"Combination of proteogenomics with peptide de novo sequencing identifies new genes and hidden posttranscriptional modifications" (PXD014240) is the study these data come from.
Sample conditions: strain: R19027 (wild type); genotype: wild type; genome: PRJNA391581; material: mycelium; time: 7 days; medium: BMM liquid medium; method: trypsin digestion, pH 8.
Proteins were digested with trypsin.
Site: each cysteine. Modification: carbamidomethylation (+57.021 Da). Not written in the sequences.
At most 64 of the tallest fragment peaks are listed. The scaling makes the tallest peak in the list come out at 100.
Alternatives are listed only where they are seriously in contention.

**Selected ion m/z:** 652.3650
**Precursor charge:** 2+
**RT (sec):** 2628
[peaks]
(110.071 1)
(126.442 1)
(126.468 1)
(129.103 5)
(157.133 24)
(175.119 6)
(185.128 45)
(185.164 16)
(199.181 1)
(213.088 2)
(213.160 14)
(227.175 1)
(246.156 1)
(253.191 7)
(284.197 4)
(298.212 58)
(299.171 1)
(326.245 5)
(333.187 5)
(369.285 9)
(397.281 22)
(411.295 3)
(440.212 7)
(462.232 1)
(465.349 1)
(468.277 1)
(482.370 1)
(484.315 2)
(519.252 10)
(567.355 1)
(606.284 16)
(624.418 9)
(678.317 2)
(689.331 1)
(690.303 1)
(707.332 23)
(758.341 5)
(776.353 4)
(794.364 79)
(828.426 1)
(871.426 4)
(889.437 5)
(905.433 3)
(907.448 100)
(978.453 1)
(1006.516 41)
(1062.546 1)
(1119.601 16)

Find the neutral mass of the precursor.
(m/z − 1.00728) × 2 = 1302.715 Da.

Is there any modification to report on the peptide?
No, there is none to report.

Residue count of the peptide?
Peptide length = 13 residues.

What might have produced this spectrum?
AILVLSTSGESAR
Posterior probability: 99%

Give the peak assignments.
157.13	a2
175.12	y1
185.13	b2
185.16	internal LV-CO
199.18	internal IL-CO
213.16	internal LV
227.18	internal IL
246.16	y2
298.21	b3
326.25	internal ILV
333.19	y3
369.29	a4
397.28	b4
462.23	y4
519.25	y5
606.28	y6
690.30	y7-NH3
707.33	y7
776.35	y8-H2O
794.36	y8
889.44	y9-H2O
907.45	y9
1006.52	y10
1119.60	y11

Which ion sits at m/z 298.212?
m/z 298.212 is labelled b3, which refers to the first 3 residues (AIL), charge 1+.

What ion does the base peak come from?
The peak at m/z 907.448 belongs to y9, i.e. the last 9 residues (LSTSGESAR), charge 1+.

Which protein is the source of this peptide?
Pyruvate kinase (SMACR_04927, A0A8S8ZME6), residues 410 to 422.

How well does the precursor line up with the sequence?
The calculated value is m/z 652.3644, and the resulting error is +0.9 ppm.